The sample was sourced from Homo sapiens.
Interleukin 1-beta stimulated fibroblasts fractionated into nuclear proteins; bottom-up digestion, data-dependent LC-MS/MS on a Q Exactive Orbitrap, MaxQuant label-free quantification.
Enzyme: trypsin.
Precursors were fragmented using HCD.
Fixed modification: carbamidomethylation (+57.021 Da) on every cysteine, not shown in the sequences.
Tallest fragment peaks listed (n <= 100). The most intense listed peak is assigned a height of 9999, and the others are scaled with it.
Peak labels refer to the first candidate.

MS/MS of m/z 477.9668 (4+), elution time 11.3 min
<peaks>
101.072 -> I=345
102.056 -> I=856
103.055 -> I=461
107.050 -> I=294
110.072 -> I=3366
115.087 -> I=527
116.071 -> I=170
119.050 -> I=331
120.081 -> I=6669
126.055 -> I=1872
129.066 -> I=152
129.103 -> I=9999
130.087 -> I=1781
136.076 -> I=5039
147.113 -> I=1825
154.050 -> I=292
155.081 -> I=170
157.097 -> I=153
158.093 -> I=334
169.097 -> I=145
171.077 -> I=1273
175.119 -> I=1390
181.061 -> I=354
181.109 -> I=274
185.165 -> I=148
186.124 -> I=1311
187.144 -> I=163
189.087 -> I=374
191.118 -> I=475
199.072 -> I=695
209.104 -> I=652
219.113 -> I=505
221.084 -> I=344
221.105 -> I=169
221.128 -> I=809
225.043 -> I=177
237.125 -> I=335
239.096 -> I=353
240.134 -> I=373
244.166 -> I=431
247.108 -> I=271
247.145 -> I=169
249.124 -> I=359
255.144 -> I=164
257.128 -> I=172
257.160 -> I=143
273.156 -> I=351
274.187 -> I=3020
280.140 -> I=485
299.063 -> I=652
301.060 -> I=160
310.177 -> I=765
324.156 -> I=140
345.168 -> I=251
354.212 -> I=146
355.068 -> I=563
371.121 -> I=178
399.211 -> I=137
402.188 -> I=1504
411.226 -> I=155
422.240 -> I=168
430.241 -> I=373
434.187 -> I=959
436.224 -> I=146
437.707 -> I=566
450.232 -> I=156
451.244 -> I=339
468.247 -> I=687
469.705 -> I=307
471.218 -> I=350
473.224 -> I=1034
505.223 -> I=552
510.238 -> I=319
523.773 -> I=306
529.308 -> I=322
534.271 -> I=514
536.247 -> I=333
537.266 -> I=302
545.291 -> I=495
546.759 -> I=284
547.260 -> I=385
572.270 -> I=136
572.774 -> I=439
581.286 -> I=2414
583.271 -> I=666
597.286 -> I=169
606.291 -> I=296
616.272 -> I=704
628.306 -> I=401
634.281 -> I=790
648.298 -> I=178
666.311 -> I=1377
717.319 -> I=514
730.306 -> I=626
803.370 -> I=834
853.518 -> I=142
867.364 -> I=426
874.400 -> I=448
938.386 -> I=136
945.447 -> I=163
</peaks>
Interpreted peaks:
a(1)	102.06
imm. H	110.07
imm. F	120.08
y(1)-18	129.10
y(1)-17	130.09
imm. Y	136.08
y(1)	147.11
a(2)	189.09
b(2)-18	199.07
SGK-18 internal	255.14
SGK internal	273.16
AAH internal	280.14
y(2)	310.18
y(14)^4+	402.19
y(3)	411.23
y(7)^2+	434.19
y(8)-64^2+	437.71
y(4)-18	450.23
y(4)	468.25
y(8)^2+	469.71
b(5)-18	471.22
y(9)-64^2+	473.22
y(9)^2+	505.22
y(5)	583.27
b(6)-18	634.28
y(6)-64	666.31
y(6)	730.31
y(14)^2+	803.37
y(7)	867.36
y(8)-64	874.40
y(9)-64	945.45
Possible sequences:
#1 ESSGKYTFAAHM[Oxidation]DGTYK (prob. 99%)
Modifications: oxidation on M12
Chemical formula: C83H121N21O29S
Precursor error: +1.1 ppm
Backbone bonds with an ion: 10 of 16
Protein match: Transmembrane emp24 domain-containing protein 2 (TMED2, Q15363)
Measured neutral mass: 1907.838 Da